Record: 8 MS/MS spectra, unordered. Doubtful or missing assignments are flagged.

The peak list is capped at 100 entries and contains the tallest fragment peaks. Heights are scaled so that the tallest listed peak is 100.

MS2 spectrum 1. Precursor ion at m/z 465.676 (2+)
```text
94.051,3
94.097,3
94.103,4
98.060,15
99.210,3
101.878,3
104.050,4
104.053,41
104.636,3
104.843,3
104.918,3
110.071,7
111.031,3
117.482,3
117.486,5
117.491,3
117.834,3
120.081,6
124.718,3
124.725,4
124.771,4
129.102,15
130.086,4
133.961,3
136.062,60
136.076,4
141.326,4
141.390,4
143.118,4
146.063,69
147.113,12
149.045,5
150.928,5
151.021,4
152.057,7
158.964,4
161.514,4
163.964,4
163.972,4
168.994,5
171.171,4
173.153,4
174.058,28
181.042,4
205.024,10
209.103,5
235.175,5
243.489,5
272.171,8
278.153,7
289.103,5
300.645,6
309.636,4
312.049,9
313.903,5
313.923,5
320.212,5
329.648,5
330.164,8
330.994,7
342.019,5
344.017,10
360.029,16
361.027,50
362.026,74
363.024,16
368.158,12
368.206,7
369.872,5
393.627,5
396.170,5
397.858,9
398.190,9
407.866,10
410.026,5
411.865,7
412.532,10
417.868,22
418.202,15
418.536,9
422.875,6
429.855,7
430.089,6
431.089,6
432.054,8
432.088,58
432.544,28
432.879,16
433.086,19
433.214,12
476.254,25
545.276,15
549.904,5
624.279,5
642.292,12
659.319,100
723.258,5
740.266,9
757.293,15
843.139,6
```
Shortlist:
1) [Acetyl]-MNS[Phospho]PTMK 99%
Elemental formula: C34H60N9O15PS2
Calculated mass: 929.3388 Da
Stretches of unproven order: N2-S3, P4-T5
Peak labels:
- 104.053: immonium M
- 129.102: y1-H2O
- 130.086: y1-NH3
- 146.063: a1
- 147.113: y1
- 174.058: b1
- 278.153: y2
- 330.164: y6-H3PO4 2+
- 476.254: y4
- 545.276: y5-H3PO4
- 659.319: y6-H3PO4
- 740.266: y6-NH3
- 757.293: y6

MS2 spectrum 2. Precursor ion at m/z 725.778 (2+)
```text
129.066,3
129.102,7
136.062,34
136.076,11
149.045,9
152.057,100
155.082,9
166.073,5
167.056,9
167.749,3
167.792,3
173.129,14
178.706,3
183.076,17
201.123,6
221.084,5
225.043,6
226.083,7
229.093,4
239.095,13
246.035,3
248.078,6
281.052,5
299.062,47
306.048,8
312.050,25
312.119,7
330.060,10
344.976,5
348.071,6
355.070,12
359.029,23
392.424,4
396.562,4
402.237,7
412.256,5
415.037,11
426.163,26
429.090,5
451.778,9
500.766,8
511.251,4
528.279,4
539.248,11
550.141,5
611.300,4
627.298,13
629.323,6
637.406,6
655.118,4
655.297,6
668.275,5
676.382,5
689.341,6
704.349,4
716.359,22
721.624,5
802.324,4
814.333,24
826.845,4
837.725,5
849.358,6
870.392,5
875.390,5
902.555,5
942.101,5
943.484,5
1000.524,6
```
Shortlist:
1) [Acetyl]-S[Phospho]AENISTGS[Phospho]PTGK 90%
Elemental formula: C52H89N15O29P2
Calculated mass: 1449.5426 Da
Stretches of unproven order: S1-A2, E3-I5, S6-S9, P10-K13
Peak labels:
- 129.102: y1-H2O
- 183.076: b2-H3PO4
- 281.052: b2
- 312.119: b3-H3PO4
- 402.237: y4
- 426.163: b4-H3PO4
- 528.279: y6-H3PO4
- 539.248: b5-H3PO4
- 629.323: y7-H3PO4
- 716.359: y8-H3PO4
- 814.333: y8
- 943.484: y10-H3PO4

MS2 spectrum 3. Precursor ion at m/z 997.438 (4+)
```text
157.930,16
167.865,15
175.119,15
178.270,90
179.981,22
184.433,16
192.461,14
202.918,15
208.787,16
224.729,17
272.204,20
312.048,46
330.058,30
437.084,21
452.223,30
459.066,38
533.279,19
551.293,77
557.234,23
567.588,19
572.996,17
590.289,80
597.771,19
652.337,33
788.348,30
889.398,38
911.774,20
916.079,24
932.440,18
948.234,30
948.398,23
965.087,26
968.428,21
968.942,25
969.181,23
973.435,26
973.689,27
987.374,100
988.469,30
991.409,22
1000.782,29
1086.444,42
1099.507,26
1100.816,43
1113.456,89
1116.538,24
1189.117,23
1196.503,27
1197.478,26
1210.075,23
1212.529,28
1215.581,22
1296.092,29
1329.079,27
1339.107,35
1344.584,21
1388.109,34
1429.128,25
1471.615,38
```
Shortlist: not identified

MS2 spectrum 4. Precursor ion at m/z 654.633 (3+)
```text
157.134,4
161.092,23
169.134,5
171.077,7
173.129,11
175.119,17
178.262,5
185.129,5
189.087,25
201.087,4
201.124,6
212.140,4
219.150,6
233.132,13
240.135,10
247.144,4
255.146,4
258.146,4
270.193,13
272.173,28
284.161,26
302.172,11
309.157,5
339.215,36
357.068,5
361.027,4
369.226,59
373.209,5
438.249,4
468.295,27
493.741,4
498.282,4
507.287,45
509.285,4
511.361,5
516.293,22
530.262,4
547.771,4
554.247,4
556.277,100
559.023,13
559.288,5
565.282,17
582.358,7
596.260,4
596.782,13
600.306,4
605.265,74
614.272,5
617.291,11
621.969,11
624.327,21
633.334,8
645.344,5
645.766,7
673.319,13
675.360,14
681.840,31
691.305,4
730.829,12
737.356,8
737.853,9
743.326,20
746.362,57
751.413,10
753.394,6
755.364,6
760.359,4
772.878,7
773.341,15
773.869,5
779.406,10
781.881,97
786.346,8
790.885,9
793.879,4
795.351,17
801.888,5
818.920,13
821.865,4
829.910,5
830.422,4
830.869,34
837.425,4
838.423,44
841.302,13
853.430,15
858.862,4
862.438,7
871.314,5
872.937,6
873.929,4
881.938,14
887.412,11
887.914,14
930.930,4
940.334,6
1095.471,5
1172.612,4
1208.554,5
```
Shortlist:
1) TSLAEDSC[Carbamidomethyl]LGRHS[Phospho]PVPR 75%
2) TSLAEDS[Phospho]C[Carbamidomethyl]LGRHSPVPR 25%
Localization is not certain.
Peak labels for the first candidate:
- 157.134: internal LA-CO
- 161.092: a2
- 171.077: b2-H2O
- 173.129: internal SL-CO
- 175.119: y1
- 185.129: internal LA
- 189.087: b2
- 201.087: internal AE
- 201.124: internal SL
- 255.146: y2-NH3
- 272.173: y2
- 284.161: b3-H2O
- 302.172: b3
- 373.209: b4
- 468.295: y4
- 554.247: y14 3+
- 624.327: y11-H3PO4 2+
- 673.319: y11 2+
- 681.840: y12-H3PO4 2+
- 730.829: y12 2+
- 746.362: y13-H3PO4 2+
- 781.881: y14-H3PO4 2+
- 786.346: y13-H2O 2+
- 795.351: y13 2+
- 821.865: y14-H2O 2+
- 830.869: y14 2+
- 838.423: y15-H3PO4 2+
- 881.938: y16-H3PO4 2+
- 887.412: y15 2+
- 887.914: y15 2+ M+1
- 930.930: y16 2+

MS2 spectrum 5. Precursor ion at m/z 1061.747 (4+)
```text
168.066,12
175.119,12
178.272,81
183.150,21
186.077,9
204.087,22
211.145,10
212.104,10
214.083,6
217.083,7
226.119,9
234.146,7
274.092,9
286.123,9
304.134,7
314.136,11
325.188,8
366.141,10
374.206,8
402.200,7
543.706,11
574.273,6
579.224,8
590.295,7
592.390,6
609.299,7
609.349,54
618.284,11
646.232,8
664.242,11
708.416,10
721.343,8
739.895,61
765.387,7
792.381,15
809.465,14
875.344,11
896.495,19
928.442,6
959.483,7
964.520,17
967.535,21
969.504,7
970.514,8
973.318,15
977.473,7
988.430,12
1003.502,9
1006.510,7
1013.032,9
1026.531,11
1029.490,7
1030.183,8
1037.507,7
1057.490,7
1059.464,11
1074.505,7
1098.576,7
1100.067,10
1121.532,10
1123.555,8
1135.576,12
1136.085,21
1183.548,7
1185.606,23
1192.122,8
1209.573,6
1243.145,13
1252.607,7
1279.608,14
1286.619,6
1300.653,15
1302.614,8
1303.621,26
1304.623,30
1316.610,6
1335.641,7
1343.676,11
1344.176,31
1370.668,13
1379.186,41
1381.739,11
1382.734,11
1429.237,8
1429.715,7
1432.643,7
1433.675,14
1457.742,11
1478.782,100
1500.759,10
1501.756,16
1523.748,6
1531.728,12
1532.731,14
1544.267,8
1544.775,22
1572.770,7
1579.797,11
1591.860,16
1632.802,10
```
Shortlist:
1) MTAM[Oxidation]GSS[Phospho]PNIASSGVASDTIAFGEHHLPPVSMASTVPHSLR 75%
2) MTAM[Oxidation]GS[Phospho]SPNIASSGVASDTIAFGEHHLPPVSMASTVPHSLR 20%
Localization is not certain.
Peak labels for the first candidate:
- 175.119: y1
- 183.150: internal LP-CO
- 211.145: internal LP
- 212.104: internal PN
- 217.083: internal DT
- 286.123: b3-H2O
- 304.134: b3
- 325.188: internal PNI
- 609.349: y5
- 664.242: b7-H3PO4
- 708.416: y6
- 739.895: y14 2+
- 809.465: y7
- 875.344: b9-H3PO4
- 896.495: y8
- 967.535: y9
- 973.318: b9
- 988.430: b10-H3PO4
- 1026.531: y19 2+
- 1057.490: precursor-NH3 4+
- 1059.464: b11-H3PO4
- 1098.576: y10
- 1100.067: y20 2+
- 1135.576: y21 2+
- 1136.085: y21 2+ M+1
- 1185.606: y11
- 1192.122: y22 2+
- 1343.676: y25 2+
- 1344.176: y25 2+ M+1
- 1379.186: y26 2+
- 1381.739: y13
- 1382.734: y13 M+1
- 1478.782: y14
- 1500.759: y29 2+
- 1544.267: y30 2+
- 1544.775: y30 2+ M+1
- 1579.797: y31 2+
- 1591.860: y15

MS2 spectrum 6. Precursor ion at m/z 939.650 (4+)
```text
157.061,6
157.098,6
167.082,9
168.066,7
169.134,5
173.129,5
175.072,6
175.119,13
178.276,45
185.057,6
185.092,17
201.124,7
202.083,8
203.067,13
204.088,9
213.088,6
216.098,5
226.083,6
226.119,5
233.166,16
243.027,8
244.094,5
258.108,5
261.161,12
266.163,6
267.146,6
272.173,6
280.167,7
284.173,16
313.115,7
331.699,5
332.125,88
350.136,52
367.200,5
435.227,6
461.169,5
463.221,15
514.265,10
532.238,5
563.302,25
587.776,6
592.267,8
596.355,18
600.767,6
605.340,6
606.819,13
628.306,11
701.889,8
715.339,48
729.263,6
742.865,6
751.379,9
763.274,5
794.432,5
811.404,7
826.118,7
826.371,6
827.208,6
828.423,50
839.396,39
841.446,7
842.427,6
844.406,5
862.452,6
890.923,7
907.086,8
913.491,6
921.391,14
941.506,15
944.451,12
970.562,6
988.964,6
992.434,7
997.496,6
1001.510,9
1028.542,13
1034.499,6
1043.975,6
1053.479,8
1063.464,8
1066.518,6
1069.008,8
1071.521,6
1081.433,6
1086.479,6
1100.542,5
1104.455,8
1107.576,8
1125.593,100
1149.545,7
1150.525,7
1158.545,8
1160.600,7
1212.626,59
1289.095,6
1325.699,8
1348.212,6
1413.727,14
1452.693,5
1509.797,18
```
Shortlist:
1) DSFIENSSSNC[Carbamidomethyl]TS[Phospho]GSSKPNS[Phospho]PSISPSILSNTEHK 25%
2) DSFIENSSSNC[Carbamidomethyl]TSGS[Phospho]SKPNS[Phospho]PSISPSILSNTEHK 25%
3) DSFIENSSSNC[Carbamidomethyl]TSGSS[Phospho]KPNS[Phospho]PSISPSILSNTEHK 25%
Localization is not certain.
Peak labels for the first candidate:
- 157.098: internal PS-CO
- 167.082: internal PS-H2O
- 173.129: internal SI-CO
- 175.072: a2
- 185.057: b2-H2O
- 185.092: internal PS
- 201.124: internal SI
- 202.083: internal NS
- 203.067: b2
- 216.098: internal NT
- 226.083: internal EN-H2O
- 233.166: internal FI-CO
- 244.094: internal EN
- 261.161: internal FI
- 266.163: y2-H2O
- 267.146: y2-NH3
- 284.173: y2
- 332.125: b3-H2O
- 350.136: b3
- 435.227: a4
- 463.221: b4
- 514.265: y4
- 563.302: y10 2+
- 592.267: b5
- 606.819: y11 2+
- 628.306: y5
- 715.339: y6
- 811.404: y7-NH3
- 828.423: y7
- 941.506: y8
- 944.451: y17 2+
- 1028.542: y9
- 1107.576: y10-H2O
- 1125.593: y10
- 1158.545: y22-H3PO4 2+
- 1212.626: y11
- 1289.095: y24-H3PO4 2+
- 1509.797: y14

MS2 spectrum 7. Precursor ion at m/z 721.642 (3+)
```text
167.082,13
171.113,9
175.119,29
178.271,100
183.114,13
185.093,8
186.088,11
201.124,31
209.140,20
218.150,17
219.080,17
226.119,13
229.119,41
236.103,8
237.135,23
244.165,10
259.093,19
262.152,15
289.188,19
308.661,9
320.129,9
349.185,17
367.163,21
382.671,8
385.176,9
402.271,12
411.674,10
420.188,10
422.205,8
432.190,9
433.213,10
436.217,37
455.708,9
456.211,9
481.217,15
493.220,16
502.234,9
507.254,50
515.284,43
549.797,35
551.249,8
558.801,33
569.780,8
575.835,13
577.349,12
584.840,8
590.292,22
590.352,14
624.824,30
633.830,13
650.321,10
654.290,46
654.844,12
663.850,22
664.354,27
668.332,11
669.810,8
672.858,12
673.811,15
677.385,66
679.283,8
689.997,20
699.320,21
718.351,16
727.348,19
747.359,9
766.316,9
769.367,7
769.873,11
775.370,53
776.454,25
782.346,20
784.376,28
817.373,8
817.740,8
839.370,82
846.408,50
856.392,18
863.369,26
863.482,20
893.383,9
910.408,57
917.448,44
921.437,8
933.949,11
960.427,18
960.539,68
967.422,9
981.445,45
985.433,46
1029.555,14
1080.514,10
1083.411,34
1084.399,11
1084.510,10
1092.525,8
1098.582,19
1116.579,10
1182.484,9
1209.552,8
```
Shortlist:
1) AM[Oxidation]TLS[Phospho]PQEEVAAGQM[Oxidation]ASSSR 98%
Elemental formula: C82H140N25O37PS2
Calculated mass: 2161.9021 Da
Stretches of unproven order: A1-M2, S5-Q7
Peak labels:
- 175.119: y1
- 219.080: b2
- 262.152: y2
- 320.129: b3
- 349.185: y3
- 382.671: y7-H2O 2+
- 411.674: y8-NH3 2+
- 420.188: y8 2+
- 433.213: b4
- 436.217: y4
- 455.708: y9 2+
- 456.211: y9 2+ M+1
- 502.234: b5-H3PO4
- 507.254: y5
- 590.292: y6-CH4SO
- 654.290: y6
- 669.810: y13 2+
- 718.351: y7-CH4SO
- 727.348: b7-H3PO4
- 775.370: y8-CH4SO
- 782.346: y7
- 839.370: y8
- 846.408: y9-CH4SO
- 856.392: b8-H3PO4
- 893.383: y9-NH3
- 910.408: y9
- 917.448: y10-CH4SO
- 981.445: y10
- 985.433: b9-H3PO4
- 1080.514: y11
- 1083.411: b9
- 1084.399: b9 M+1
- 1084.510: b10-H3PO4
- 1182.484: b10
- 1209.552: y12

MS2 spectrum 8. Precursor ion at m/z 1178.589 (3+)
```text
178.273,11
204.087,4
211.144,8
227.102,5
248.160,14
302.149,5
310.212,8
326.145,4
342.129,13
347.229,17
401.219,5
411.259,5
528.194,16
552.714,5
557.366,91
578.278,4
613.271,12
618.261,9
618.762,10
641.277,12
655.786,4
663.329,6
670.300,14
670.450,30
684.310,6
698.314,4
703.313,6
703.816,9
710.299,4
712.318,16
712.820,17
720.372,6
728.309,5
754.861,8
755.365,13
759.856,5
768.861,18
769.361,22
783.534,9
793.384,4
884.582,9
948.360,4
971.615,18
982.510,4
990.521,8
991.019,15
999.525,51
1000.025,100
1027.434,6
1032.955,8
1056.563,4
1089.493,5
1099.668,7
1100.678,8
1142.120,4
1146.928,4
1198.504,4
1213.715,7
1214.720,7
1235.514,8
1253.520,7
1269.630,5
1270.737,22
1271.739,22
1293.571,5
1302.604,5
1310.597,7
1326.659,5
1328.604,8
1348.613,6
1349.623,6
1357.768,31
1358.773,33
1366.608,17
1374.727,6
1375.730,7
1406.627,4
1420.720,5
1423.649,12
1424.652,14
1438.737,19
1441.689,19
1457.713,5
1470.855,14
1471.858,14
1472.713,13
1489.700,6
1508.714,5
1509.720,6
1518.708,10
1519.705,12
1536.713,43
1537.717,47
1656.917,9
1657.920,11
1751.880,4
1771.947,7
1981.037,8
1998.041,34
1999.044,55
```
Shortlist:
1) TSHKM[Oxidation]S[Phospho]PTSSIIGIPEDGELSGNQSTILPIVTK 80%
2) TSHKM[Oxidation]SPTS[Phospho]SIIGIPEDGELSGNQSTILPIVTK 5%
Localization is not certain.
Peak labels for the first candidate:
- 211.144: internal IP
- 227.102: internal PE
- 248.160: y2
- 310.212: internal PIV
- 326.145: b3
- 342.129: internal PED
- 347.229: y3
- 411.259: internal PIVT
- 528.194: internal PEDGE
- 557.366: y5
- 578.278: b11-H3PO4 2+
- 618.261: b11-H2O 2+
- 618.762: b11-H2O 2+ M+1
- 641.277: internal PEDGEL
- 663.329: b13-H3PO4 2+
- 670.300: b6-H3PO4
- 670.450: y6
- 703.313: b13-H2O 2+
- 703.816: b13-H2O 2+ M+1
- 712.318: b13 2+
- 712.820: b13 2+ M+1
- 759.856: b14-H2O 2+
- 768.861: b14 2+
- 769.361: b14 2+ M+1
- 783.534: y7
- 884.582: y8
- 948.360: b8-H2O
- 971.615: y9
- 990.521: y19-H2O 2+
- 991.019: y19-NH3 2+
- 999.525: y19 2+
- 1000.025: y19 2+ M+1
- 1099.668: y10
- 1100.678: y10 M+1
- 1213.715: y11
- 1214.720: y11 M+1
- 1235.514: b11-H2O
- 1253.520: b11
- 1270.737: y12
- 1271.739: y12 M+1
- 1302.604: b12-CH4SO
- 1357.768: y13
- 1358.773: y13 M+1
- 1366.608: b12
- 1374.727: y27-H2O 2+
- 1438.737: b14-H3PO4
- 1470.855: y14
- 1471.858: y14 M+1
- 1472.713: b14-CH4SO
- 1508.714: a14
- 1509.720: a14 M+1
- 1518.708: b14-H2O
- 1519.705: b14-H2O M+1
- 1536.713: b14
- 1537.717: b29 2+
- 1656.917: y16
- 1657.920: y16 M+1
- 1771.947: y17
- 1998.041: y19
- 1999.044: y19 M+1

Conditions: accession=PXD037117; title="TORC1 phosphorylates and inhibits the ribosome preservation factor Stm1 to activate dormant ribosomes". Species in the dataset: Saccharomyces cerevisiae and Homo sapiens. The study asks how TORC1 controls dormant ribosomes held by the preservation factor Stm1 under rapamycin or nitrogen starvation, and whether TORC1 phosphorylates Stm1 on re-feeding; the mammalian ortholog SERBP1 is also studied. Note that the instrument was Orbitrap Fusion Lumos.